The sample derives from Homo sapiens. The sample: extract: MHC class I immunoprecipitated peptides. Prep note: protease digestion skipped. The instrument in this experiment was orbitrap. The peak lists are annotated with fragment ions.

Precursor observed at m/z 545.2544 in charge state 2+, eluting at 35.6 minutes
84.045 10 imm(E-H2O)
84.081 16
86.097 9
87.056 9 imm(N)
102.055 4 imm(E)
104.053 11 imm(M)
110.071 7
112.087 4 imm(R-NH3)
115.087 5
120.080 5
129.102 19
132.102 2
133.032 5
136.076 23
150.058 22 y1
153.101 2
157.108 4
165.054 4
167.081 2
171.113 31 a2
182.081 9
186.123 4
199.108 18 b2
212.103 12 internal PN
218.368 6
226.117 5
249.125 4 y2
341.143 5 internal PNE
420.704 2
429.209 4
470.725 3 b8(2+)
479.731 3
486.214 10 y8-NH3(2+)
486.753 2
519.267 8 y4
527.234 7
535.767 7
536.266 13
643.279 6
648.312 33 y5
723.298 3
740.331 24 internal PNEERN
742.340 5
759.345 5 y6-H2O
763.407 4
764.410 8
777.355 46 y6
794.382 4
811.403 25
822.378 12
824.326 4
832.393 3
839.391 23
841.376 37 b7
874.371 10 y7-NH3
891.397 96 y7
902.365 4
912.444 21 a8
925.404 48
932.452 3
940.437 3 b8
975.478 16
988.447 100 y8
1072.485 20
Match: TPNEERNVM
P(correct): 99%
Mods: none
Precursor error: +2.0 ppm
Protein's organism: Homo sapiens
Measured neutral mass: 1088.494 Da
Residues whose order the peaks leave open: R6-N7